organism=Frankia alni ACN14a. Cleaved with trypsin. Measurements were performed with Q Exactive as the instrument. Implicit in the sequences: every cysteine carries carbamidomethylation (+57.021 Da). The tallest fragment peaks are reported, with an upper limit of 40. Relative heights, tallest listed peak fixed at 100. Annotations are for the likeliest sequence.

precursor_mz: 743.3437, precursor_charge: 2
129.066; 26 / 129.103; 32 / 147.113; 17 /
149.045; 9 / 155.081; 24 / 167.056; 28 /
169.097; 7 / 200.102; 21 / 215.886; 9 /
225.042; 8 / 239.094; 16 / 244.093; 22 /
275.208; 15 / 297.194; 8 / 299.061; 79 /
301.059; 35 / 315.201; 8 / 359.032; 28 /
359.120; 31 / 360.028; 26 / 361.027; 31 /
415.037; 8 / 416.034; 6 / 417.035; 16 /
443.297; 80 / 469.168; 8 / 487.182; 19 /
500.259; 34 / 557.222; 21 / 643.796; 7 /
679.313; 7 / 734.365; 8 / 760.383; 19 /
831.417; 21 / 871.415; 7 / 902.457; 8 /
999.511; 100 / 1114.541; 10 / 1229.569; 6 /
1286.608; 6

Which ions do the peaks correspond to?
147.113 = y1 +K | 275.208 = y2 +K | 443.297 = y4 +PA | 760.383 = y7 +SDD | 831.417 = y8 +A | 902.457 = y9 +A | 999.511 = y10 +P | 500.259 = y10++ | 1114.541 = y11 +D | 1229.569 = y12 +D | 643.796 = y13++ +G | 679.313 = y14++ +A | 129.066 = b2 +GA | 200.102 = b3 +A | 487.182 = b6 +GDD | 129.103 = y1-H2O | 469.168 = b6-H2O | 169.097 = int PA | 244.093 = int AGD | 297.194 = int PAK | 359.120 = int AGDD | 557.222 = int PAASDD

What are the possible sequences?
  GAAGDDPAASDDPAKK (confidence 0.99)